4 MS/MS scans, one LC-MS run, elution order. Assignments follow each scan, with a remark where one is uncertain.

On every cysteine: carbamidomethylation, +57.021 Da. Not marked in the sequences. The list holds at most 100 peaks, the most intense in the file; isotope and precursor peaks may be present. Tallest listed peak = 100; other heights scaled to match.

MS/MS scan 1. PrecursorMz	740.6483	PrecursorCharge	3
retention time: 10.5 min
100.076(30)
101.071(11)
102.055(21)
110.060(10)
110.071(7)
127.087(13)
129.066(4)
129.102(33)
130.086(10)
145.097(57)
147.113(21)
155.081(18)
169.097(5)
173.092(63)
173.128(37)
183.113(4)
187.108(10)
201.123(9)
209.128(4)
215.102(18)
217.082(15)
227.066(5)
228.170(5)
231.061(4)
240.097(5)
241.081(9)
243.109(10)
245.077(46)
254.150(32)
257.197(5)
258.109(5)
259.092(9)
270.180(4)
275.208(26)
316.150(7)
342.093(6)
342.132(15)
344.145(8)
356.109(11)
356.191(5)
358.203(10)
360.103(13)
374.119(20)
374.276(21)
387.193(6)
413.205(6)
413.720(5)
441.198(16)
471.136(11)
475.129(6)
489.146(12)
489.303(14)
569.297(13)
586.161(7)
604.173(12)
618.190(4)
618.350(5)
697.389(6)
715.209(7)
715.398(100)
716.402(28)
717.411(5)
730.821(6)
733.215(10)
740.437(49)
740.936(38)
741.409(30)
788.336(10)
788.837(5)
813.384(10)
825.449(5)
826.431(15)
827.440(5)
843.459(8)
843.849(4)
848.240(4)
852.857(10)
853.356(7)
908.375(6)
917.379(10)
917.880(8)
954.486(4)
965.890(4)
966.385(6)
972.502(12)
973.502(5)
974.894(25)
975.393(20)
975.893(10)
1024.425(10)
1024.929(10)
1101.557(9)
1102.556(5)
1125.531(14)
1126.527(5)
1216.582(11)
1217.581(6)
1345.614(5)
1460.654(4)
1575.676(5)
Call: ATVDEEDDEDEEQPEDVKK - high
Fragment assignments: [(101.071, "imm. Q"), (102.055, "imm. E"), (129.102, "y1-H2O"), (130.086, "y1-NH3"), (145.097, "a2"), (147.113, "y1"), (155.081, "b2-H2O"), (173.092, "b2"), (173.128, "internal TV-CO"), (183.113, "internal TV-H2O"), (187.108, "internal VD-CO"), (201.123, "internal TV"), (215.102, "internal VD"), (217.082, "internal DE-CO"), (227.066, "internal DE-H2O"), (228.170, "internal VK"), (231.061, "internal DD"), (240.097, "internal EQ-H2O"), (241.081, "internal EE-H2O"), (245.077, "internal DE"), (254.150, "b3-H2O"), (257.197, "y2-H2O"), (258.109, "internal EQ"), (259.092, "internal EE"), (275.208, "y2"), (316.150, "internal TVD"), (342.093, "internal EDD-H2O"), (342.132, "internal PED"), (344.145, "internal VDE"), (356.109, "internal DEE-H2O"), (358.203, "y6++"), (360.103, "internal EDD"), (374.119, "internal DEE"), (374.276, "y3"), (413.720, "y7-NH3++"), (441.198, "internal PEDV"), (475.129, "internal DDED"), (489.146, "internal DEED"), (489.303, "y4"), (569.297, "internal PEDVK"), (618.350, "y5"), (697.389, "y6-H2O"), (715.398, "y6"), (716.402, "y6 iso1"), (717.411, "y6 iso2"), (730.821, "y12++"), (788.336, "y13++"), (788.837, "y13++ iso1"), (825.449, "y7-H2O"), (826.431, "y7-NH3"), (827.440, "y7-NH3 iso1"), (843.459, "y7"), (843.849, "y14-H2O++"), (852.857, "y14++"), (853.356, "y14++ iso1"), (908.375, "y15-H2O++"), (917.379, "y15++"), (917.880, "y15++ iso1"), (954.486, "y8-H2O"), (965.890, "y16-H2O++"), (966.385, "y16-NH3++"), (972.502, "y8"), (973.502, "y8 iso1"), (974.894, "y16++"), (975.393, "y16++ iso1"), (975.893, "y16++ iso2"), (1024.425, "y17++"), (1024.929, "y17++ iso1"), (1216.582, "y10"), (1217.581, "y10 iso1"), (1345.614, "y11"), (1575.676, "y13")]

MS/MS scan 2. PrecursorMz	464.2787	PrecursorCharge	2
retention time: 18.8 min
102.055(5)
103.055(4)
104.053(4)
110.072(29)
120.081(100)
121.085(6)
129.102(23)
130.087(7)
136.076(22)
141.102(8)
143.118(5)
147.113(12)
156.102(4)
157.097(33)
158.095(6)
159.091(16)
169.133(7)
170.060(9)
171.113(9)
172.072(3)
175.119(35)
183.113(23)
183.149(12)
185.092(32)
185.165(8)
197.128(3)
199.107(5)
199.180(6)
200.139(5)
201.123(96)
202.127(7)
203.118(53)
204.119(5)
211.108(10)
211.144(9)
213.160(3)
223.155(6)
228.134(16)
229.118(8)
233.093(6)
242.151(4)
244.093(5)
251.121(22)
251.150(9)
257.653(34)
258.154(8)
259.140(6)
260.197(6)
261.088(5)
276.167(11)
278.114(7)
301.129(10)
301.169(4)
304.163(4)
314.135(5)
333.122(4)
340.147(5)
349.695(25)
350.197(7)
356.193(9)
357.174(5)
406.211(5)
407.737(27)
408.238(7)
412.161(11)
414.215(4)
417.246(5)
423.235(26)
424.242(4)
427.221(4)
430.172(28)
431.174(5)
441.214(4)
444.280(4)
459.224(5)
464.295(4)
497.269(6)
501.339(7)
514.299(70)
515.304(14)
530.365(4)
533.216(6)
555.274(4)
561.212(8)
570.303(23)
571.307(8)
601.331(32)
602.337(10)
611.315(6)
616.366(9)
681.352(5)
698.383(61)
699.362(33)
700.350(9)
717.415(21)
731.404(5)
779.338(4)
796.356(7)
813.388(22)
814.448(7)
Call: LPTDIQLK - fairly high
Fragment assignments: [(129.102, "y1-H2O"), (130.087, "y1-NH3"), (147.113, "y1"), (183.149, "a2"), (211.144, "b2"), (260.197, "y2"), (407.737, "y7++"), (408.238, "y7++ iso1"), (427.221, "b4"), (501.339, "y4"), (616.366, "y5"), (717.415, "y6")]

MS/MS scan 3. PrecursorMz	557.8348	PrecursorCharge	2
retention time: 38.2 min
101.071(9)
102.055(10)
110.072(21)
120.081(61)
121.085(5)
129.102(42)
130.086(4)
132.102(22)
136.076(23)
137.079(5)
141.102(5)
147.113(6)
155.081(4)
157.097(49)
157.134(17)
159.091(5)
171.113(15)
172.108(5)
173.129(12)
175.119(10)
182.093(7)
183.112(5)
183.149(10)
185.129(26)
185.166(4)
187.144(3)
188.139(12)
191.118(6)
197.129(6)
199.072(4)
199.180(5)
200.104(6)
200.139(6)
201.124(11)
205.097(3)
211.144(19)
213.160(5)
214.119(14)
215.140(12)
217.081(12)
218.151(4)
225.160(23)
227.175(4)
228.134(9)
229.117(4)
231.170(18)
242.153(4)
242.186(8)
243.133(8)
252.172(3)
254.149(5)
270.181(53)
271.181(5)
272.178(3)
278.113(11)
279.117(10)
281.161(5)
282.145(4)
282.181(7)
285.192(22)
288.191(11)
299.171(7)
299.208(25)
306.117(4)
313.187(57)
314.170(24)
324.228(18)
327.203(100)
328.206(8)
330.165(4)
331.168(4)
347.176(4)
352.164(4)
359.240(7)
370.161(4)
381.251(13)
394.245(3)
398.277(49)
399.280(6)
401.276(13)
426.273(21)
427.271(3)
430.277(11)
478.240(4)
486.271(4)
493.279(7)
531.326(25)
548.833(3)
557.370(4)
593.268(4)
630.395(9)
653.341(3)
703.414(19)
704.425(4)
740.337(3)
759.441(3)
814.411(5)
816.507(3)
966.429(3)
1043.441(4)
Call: QAVLPIFQAK - medium
Fragment assignments: [(101.071, "a1"), (120.081, "imm. F"), (121.085, "imm. F iso1"), (129.102, "y1-H2O"), (130.086, "y1-NH3"), (147.113, "y1"), (172.108, "a2"), (182.093, "b2-H2O"), (200.104, "b2"), (200.139, "y2-H2O"), (201.124, "y2-NH3"), (218.151, "y2"), (271.181, "a3"), (281.161, "b3-H2O"), (282.145, "b3-NH3"), (299.171, "b3"), (394.245, "b4-H2O"), (493.279, "y4"), (548.833, "p-H2O++"), (703.414, "y6"), (816.507, "y7")]

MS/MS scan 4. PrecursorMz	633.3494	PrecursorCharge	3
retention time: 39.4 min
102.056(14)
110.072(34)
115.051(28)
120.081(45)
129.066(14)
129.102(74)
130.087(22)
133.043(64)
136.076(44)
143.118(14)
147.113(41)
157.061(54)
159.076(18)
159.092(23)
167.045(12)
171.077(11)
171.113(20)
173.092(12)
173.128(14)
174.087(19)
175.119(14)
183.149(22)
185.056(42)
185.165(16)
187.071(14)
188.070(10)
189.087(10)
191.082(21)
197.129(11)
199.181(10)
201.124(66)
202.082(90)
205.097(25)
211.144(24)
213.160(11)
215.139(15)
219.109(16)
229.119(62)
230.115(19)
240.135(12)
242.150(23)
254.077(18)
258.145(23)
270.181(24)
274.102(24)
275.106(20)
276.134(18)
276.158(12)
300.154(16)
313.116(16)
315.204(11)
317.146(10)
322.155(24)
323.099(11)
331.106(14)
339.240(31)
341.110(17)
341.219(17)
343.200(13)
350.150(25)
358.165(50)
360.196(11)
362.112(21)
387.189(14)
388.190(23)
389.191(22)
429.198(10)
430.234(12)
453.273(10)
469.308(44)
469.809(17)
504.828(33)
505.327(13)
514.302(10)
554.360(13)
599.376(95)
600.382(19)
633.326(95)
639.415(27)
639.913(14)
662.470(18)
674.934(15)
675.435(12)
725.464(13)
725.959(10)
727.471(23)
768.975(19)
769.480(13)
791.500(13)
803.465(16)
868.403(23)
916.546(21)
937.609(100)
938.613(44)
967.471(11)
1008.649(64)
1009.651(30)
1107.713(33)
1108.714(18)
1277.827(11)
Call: SNCSTAGLVAPLKPLIEK - high
Fragment assignments: [(102.056, "imm. E"), (129.102, "y1-H2O"), (130.087, "y1-NH3"), (133.043, "imm. C(cam)"), (147.113, "y1"), (174.087, "a2"), (185.056, "b2-NH3"), (202.082, "b2"), (230.115, "internal TAG"), (242.150, "internal AGL"), (258.145, "y2-H2O"), (270.181, "internal GLV"), (276.158, "y2"), (317.146, "internal STAG"), (339.240, "internal PLK"), (341.219, "internal AGLV"), (343.200, "internal TAGL"), (362.112, "b3"), (453.273, "internal PLIE"), (469.308, "y8++"), (469.809, "y8++ iso1"), (504.828, "y9++"), (505.327, "y9++ iso1"), (554.360, "y10++"), (599.376, "y5"), (600.382, "y5 iso1"), (639.415, "y12++"), (639.913, "y12++ iso1"), (674.934, "y13++"), (675.435, "y13++ iso1"), (725.464, "y14++"), (725.959, "y14++ iso1"), (727.471, "y6"), (768.975, "y15++"), (769.480, "y15++ iso1"), (937.609, "y8"), (938.613, "y8 iso1"), (1008.649, "y9"), (1009.651, "y9 iso1"), (1107.713, "y10"), (1108.714, "y10 iso1"), (1277.827, "y12")]

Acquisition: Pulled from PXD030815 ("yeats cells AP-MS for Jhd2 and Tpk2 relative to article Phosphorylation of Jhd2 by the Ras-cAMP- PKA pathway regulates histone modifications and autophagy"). The specimen is from Saccharomyces cerevisiae. The study asks how glucose availability, via the Ras-cAMP-PKA pathway, regulates histone H3K4 trimethylation through phosphorylation of the demethylase Jhd2 by the PKA subunit Tpk2. Affinity purification-mass spectrometry of tagged Jhd2 and Tpk2 from yeast was used to find interacting proteins and to map Jhd2 phosphorylation sites (S321, S340). For digestion, trypsin was used. The instrument in this experiment was Q Exactive HF; ions were fragmented by HCD.